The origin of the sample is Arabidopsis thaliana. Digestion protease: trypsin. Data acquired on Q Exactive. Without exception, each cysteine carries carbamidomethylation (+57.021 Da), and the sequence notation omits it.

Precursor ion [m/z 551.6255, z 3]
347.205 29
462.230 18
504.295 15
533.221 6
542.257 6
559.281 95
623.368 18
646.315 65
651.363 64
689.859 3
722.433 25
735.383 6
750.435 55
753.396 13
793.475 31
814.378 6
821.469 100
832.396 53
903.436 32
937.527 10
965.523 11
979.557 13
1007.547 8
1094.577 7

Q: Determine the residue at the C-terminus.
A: R (arginine).

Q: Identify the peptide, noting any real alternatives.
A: SRIFFVAWSPDTAR
Match probability: 0.99

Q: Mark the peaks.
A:
b7 821.469
y5 559.281
y6 646.315
b5 651.363
b6 750.435
y7 832.396
y8 903.436
a7 793.475
y3 347.205
a6 722.433
y4 462.230
a5 623.368
b4 504.295
a8 979.557
b8 1007.547
b9 1094.577
y7-H2O 814.378
y5-NH3 542.257

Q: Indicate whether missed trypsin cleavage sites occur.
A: 1 missed, following R2.

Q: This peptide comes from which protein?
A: Actin-depolymerizing factor 3 (ADF3, Q9ZSK4), residues 83 to 96 (shared; other genes: 1).